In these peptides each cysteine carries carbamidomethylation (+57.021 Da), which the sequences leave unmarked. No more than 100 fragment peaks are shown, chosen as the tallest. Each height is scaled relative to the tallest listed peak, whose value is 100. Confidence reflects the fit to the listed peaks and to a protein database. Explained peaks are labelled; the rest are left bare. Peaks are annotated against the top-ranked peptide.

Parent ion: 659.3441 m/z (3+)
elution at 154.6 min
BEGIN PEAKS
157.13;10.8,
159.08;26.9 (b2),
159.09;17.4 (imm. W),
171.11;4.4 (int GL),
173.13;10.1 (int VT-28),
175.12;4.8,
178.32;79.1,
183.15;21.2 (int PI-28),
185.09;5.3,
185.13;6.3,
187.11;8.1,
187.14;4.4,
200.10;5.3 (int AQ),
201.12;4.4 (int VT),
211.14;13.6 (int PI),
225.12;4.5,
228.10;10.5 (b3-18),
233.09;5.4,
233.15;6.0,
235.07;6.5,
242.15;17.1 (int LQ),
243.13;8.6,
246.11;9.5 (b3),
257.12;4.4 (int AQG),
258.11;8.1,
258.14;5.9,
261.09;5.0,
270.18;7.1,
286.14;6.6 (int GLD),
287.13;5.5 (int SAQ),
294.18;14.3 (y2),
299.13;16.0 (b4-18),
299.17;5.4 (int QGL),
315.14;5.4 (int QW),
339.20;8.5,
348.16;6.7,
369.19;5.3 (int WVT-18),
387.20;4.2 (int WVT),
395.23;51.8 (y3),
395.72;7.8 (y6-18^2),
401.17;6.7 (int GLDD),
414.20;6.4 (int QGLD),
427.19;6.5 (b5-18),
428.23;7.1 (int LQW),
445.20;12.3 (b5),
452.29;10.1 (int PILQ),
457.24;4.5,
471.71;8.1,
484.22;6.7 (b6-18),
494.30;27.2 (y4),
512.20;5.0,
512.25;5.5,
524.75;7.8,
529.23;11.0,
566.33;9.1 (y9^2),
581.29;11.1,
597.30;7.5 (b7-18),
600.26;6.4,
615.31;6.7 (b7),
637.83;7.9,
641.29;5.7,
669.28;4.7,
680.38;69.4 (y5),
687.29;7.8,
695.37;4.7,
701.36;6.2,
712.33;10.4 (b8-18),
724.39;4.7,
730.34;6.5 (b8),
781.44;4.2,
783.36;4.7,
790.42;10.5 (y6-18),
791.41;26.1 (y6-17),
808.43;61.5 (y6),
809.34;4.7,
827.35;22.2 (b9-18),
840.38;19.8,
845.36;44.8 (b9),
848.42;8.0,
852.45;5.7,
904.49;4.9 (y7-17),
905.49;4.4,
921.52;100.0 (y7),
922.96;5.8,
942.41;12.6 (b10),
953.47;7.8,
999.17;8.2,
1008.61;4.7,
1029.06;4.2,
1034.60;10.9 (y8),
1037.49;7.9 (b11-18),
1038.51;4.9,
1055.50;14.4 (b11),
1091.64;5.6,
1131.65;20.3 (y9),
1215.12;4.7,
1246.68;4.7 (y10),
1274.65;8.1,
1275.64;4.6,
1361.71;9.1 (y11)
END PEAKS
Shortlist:
1. SASAQGLDDPILQWVTFK: 99%
Modifications: none; Formula: C90H138N22O28; Precursor error: +2.7 ppm; Cleavages seen: 13 of 17; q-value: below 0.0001; Precursor neutral mass: 1975.010 Da; Residues whose order the peaks leave open: S1-A2, A4-Q5, G6-L7, F17-K18

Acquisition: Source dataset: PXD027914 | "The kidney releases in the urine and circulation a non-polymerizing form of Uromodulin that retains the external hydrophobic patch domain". Sample conditions: organism: Homo sapiens; method: Orbitrap Fusion Lumos, trypsin digest, EThcD. For digestion, trypsin was used. Tandem mass spectra were obtained by HCD.